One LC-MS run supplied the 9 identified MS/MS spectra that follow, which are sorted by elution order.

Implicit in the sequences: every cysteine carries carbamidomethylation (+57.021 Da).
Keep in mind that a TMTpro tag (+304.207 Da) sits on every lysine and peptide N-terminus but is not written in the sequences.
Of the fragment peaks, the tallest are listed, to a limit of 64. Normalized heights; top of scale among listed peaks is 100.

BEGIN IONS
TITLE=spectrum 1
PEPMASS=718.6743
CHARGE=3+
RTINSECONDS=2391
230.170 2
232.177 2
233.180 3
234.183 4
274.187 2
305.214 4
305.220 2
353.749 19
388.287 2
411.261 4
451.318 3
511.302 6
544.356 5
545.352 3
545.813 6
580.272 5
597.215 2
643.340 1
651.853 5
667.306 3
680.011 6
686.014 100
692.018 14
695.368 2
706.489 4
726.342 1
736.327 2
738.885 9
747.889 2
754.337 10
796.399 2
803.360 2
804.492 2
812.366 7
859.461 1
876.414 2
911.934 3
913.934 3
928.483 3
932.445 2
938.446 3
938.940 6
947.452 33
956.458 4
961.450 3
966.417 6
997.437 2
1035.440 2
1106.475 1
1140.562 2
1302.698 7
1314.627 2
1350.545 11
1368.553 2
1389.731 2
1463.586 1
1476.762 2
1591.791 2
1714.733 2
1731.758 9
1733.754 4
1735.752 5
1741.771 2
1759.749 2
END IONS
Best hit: CDSSPDS(+79.97)AEDVRK, 99%
PTMs: phosphorylation on S7
Elemental formula: C72[13C]14H143N20[15N]4O35PS
Intensity explained: 60%
Cleavages seen: 8 of 12
Residues the ladder does not order: C1-D2, P5-D6, A8-E9, V11-R12
Interpreted peaks: 686.014 prec-H3PO4+++, 353.749 y3++, 1350.545 b10-H3PO4, 754.337 b4, 738.885 y11-H3PO4++, 1302.698 y9-H3PO4, 545.813 y7-H3PO4++, 511.302 y6++, 966.417 b6, 651.853 y9-H3PO4++, 580.272 b2, 706.489 y3, 411.261 y4++, 305.214 cleaved tag, 451.318 y1, 667.306 b3, 1591.791 y12-H3PO4, 1035.440 b7-H3PO4, 803.360 b12-H3PO4++, 1476.762 y11-H3PO4, 796.399 y12-H3PO4++, 695.368 y10-H3PO4++, 804.492 y4-NH3, 1389.731 y10-H3PO4, 736.327 b4-H2O, 726.342 a4, 1106.475 b8-H3PO4

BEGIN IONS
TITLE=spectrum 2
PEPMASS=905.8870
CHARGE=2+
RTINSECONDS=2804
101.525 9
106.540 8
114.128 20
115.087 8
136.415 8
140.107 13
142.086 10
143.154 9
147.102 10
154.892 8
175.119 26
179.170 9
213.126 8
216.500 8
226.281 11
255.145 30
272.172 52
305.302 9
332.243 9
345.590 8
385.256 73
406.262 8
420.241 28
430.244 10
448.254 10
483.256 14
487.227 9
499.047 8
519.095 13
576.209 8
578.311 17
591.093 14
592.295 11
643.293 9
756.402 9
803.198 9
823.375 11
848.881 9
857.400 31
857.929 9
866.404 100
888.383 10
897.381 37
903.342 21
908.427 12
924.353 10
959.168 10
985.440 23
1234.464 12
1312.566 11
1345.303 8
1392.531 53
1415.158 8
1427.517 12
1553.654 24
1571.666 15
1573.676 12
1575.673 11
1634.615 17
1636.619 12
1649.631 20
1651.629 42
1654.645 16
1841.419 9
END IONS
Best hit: DASSQDCY(+79.97)DIPR, 98%
PTMs: phosphorylation on Y8
Elemental formula: C65[13C]7H113N18[15N]2O30PS
Intensity explained: 26%
Cleavages seen: 6 of 11
Residues the ladder does not order: A2-S3, S4-D6, C7-D9
Interpreted peaks: 385.256 y3, 272.172 y2, 255.145 y2-NH3, 420.241 b1, 175.119 y1, 903.342 y6, 578.311 b3, 483.256 y4-NH3, 519.095 internal DCY(+79.97), 908.427 b6

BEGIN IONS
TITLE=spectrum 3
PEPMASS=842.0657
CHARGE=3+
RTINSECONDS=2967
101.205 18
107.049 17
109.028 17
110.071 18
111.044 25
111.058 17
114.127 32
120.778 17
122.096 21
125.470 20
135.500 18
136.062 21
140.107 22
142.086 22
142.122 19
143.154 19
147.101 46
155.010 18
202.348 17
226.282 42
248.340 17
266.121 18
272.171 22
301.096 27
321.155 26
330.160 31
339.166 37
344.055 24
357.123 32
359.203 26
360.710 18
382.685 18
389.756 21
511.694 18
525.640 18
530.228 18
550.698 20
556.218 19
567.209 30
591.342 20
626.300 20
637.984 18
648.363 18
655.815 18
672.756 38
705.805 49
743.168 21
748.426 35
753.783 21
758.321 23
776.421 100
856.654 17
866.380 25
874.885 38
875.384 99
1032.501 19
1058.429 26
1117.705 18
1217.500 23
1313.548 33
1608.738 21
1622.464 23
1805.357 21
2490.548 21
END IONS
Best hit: AGASGQPPSGPPGTGNEY(+79.97)GVSPR, 90%
PTMs: phosphorylation on Y18
Elemental formula: C98[13C]7H164N29[15N]2O39P
Intensity explained: 26%
Cleavages seen: 9 of 22
Residues the ladder does not order: A1-S4, P7-G10, P12-T14, G15-E17, Y18-V20, P22-R23
Interpreted peaks: 776.421 b6, 705.805 y13++, 874.885 y17++, 339.166 internal PPSG, 748.426 a6, 1313.548 y12, 359.203 y3, 1058.429 y9, 758.321 y6, 272.171 y2, 591.342 b4, 648.363 b5

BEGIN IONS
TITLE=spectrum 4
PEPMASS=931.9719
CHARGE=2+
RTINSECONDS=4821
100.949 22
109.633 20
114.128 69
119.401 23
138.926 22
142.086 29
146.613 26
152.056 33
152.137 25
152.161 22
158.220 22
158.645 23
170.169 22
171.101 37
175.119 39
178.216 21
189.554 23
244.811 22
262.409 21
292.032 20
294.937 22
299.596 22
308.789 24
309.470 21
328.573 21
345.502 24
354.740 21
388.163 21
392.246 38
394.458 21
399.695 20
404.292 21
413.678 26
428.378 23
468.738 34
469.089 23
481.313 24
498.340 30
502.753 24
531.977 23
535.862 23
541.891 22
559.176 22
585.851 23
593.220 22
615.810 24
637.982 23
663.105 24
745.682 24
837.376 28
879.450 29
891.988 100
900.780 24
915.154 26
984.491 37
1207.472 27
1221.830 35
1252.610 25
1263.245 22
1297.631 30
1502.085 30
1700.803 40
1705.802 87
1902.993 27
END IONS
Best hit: SSSAGGQGSY(+79.97)VPLLR, 90%
PTMs: phosphorylation on Y10
Elemental formula: C71[13C]7H129N20[15N]2O28P
Intensity explained: 13%
Cleavages seen: 5 of 14
Residues the ladder does not order: A4-Q7, G8-V11, P12-L14
Interpreted peaks: 175.119 y1, 392.246 b1, 984.491 y8, 498.340 y4, 1297.631 y12, 879.450 b7, 481.313 y4-NH3

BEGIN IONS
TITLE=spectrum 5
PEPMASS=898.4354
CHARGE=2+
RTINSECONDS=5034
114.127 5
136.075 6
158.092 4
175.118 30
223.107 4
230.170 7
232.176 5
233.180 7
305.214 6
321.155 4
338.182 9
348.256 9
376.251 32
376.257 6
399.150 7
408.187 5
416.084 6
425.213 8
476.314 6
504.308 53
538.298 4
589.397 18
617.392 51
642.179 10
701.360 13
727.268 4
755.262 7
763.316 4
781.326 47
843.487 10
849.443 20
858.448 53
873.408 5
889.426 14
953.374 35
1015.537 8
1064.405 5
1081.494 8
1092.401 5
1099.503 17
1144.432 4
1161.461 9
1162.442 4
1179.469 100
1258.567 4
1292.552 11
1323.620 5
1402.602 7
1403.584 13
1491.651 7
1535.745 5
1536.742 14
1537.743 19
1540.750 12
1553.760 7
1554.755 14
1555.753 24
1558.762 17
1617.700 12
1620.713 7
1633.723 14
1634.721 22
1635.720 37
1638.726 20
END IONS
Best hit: AQIPEGDY(+79.97)LSYR, 99%
PTMs: phosphorylation on Y8
Elemental formula: C71[13C]7H120N17[15N]2O27P
Intensity explained: 60%
Cleavages seen: 9 of 11
Residues the ladder does not order: P4-E5, G6-D7
Interpreted peaks: 1179.469 y9, 504.308 b2, 617.392 b3, 781.326 y5, 953.374 y7, 376.251 b1, 175.118 y1, 849.443 prec-H3PO4++, 589.397 a3, 889.426 prec-H2O++, 1403.584 y11-NH3, 1292.552 y10, 642.179 internal PEGDY(+79.97), 843.487 b5, 338.182 y2, 1161.461 y9-H2O, 348.256 a1, 425.213 y3, 1015.537 b7, 399.150 internal PEGD, 1402.602 y11-H2O, 755.262 internal PEGDY(+79.97)L, 136.075 Y immonium, 305.214 cleaved tag, 416.084 internal GDY(+79.97), 476.314 a2, 408.187 y3-NH3, 1064.405 y8-H2O, 1162.442 y9-NH3, 158.092 y1-NH3, 1258.567 b8, 538.298 y4, 763.316 y5-H2O, 321.155 y2-NH3

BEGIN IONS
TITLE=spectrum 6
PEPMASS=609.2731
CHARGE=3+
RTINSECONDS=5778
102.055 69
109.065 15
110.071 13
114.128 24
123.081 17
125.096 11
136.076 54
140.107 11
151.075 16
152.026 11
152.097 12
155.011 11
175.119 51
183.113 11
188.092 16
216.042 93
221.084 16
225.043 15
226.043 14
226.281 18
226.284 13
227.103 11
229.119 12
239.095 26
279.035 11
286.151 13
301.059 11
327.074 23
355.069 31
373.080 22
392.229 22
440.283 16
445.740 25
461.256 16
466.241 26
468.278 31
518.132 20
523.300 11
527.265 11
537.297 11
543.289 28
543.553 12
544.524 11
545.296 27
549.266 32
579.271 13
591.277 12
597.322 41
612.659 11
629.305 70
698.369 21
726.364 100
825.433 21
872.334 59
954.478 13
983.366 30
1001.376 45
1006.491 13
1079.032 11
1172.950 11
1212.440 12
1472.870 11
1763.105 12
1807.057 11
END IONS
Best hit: YEEVEY(+79.97)YYQR, 90% or YEEVEYY(+79.97)YQR, 5%
Too few site-determining ions to place the modification firmly.
PTMs: phosphorylation on Y6
Elemental formula: C75[13C]7H114N15[15N]2O28P
Intensity explained: 55%
Cleavages seen: 8 of 9
Residues the ladder does not order: Y8-Q9
Interpreted peaks (first sequence): 726.364 b3, 216.042 Y(ph) immonium, 629.305 y4, 102.055 E immonium, 872.334 y5, 136.076 Y immonium, 175.119 y1, 1001.376 y6, 597.322 b2, 355.069 internal EY(+79.97)-H2O, 468.278 b1, 983.366 y6-H2O, 466.241 y3, 373.080 internal EY(+79.97), 698.369 a3, 825.433 b4, 440.283 a1, 954.478 b5, 286.151 y2-NH3, 229.119 internal EV

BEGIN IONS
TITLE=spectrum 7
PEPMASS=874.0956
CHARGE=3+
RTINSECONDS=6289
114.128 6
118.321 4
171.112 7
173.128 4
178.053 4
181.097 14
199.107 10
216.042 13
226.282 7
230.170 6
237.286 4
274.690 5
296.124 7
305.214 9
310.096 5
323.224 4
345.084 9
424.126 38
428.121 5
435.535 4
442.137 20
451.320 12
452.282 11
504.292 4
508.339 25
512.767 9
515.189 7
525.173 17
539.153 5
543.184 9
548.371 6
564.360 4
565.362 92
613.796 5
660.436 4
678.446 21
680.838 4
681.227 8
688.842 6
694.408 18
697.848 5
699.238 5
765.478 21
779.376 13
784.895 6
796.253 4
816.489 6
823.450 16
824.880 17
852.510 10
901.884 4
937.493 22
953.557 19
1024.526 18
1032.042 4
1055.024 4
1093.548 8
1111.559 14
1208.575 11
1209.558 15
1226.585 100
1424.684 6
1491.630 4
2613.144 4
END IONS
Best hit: FLEENSSDPTY(+79.97)TSSLGGK, 95%
PTMs: phosphorylation on Y11
Elemental formula: C99[13C]14H177N22[15N]4O42P
Intensity explained: 74%
Cleavages seen: 15 of 17
Residues the ladder does not order: P9-T10, L15-G16
Interpreted peaks: 1226.585 b8, 565.362 b2, 424.126 internal PTY(+79.97)-H2O, 508.339 y2, 937.493 b5, 678.446 y4, 765.478 y5, 442.137 internal PTY(+79.97), 953.557 y7, 694.408 b3, 1024.526 b6, 823.450 b4, 1209.558 b8-NH3, 181.097 internal PT-H2O, 1111.559 b7, 216.042 Y(ph) immonium, 451.320 y1, 452.282 b1, 1208.575 b8-H2O, 852.510 y6, 199.107 internal PT, 305.214 cleaved tag, 345.084 internal TY(+79.97), 543.184 internal PTY(+79.97)T, 1093.548 b7-H2O, 171.112 internal LG, 688.842 y10-H2O++, 1424.684 b10, 697.848 y10++, 660.436 y4-H2O

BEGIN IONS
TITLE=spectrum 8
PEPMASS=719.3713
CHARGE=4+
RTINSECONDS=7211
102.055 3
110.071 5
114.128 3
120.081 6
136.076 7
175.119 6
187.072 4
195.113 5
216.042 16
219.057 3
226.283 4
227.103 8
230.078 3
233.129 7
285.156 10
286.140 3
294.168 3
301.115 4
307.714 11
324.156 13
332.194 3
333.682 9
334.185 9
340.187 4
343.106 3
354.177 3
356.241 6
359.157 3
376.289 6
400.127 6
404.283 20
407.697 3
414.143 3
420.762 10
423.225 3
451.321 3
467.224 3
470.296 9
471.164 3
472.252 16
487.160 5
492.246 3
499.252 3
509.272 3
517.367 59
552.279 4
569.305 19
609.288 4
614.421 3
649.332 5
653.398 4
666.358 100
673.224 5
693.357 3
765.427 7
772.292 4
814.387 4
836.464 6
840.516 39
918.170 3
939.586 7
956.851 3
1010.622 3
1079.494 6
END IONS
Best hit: VLPPEVADGGVVDSGVY(+79.97)AVPPPAER, 99%
PTMs: phosphorylation on Y17
Elemental formula: C120[13C]7H202N29[15N]2O42P
Intensity explained: 77%
Cleavages seen: 13 of 24
Residues the ladder does not order: P4-E5, D8-V16, P22-E24
Interpreted peaks: 666.358 y6, 517.367 b2, 840.516 b5, 404.283 b1, 569.305 y5, 216.042 Y(ph) immonium, 472.252 y4, 324.156 internal PPE, 285.156 y5++, 333.682 y6++, 227.103 internal PE, 939.586 b6, 765.427 y7, 136.076 Y immonium, 175.119 y1, 400.127 internal GVY(+79.97), 836.464 y8, 1079.494 y9, 376.289 a1, 195.113 internal PP, 649.332 y6-NH3, 487.160 internal SGVY(+79.97), 609.288 y11-H2O++, 187.072 internal AD, 552.279 y5-NH3, 301.115 internal ADGG, 359.157 internal VDSG, 414.143 internal VY(+79.97)A, 1010.622 b7, 471.164 internal GVY(+79.97)A, 423.225 internal PPEV, 102.055 E immonium, 614.421 b3, 343.106 internal VY(+79.97), 230.078 internal DGG, 286.140 internal VAD, 492.246 internal PPPAE

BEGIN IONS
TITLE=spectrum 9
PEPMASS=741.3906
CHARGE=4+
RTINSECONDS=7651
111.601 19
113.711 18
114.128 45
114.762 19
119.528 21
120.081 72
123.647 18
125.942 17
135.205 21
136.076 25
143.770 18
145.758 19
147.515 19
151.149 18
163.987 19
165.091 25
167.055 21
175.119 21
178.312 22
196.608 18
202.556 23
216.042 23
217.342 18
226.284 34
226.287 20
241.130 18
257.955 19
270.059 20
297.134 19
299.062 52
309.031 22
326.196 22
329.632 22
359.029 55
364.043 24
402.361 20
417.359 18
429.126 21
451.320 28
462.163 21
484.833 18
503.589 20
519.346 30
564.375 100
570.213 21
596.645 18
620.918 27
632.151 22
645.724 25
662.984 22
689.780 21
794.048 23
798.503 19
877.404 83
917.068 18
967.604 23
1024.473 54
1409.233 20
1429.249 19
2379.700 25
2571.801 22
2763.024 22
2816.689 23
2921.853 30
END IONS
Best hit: TLY(+79.97)DFPGNDAEDLPFKK, 90%
PTMs: phosphorylation on Y3
Elemental formula: C115[13C]21H208N23[15N]6O41P
Intensity explained: 26%
Cleavages seen: 6 of 16
Residues the ladder does not order: T1-L2, Y3-D4, P6-D12, P14-K16
Interpreted peaks: 564.375 y4++, 877.404 b4, 120.081 F immonium, 1024.473 b5, 519.346 b2, 451.320 y1, 620.918 y5++, 136.076 Y immonium, 216.042 Y(ph) immonium

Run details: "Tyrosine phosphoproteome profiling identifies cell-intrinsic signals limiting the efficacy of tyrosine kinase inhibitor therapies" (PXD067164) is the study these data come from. In terms of species, the sample is from Homo sapiens. Urea lysis, reduction/alkylation, trypsin digestion, C18 desalting, TMTpro labelling and pooling, anti-phosphotyrosine (4G10, PT-66) immunoprecipitation plus Fe-NTA enrichment; 140-min C18 nanoLC gradient, DDA on Orbitrap Exploris 480. Sample details: material: cultured cancer cells; medium: RPMI-1640 with 10% FBS; extract: phosphotyrosine peptide immunoprecipitation then Fe-NTA enrichment. The enzyme used for digestion was trypsin. For these measurements the instrument was Orbitrap Exploris 480 and fragmentation was done by HCD.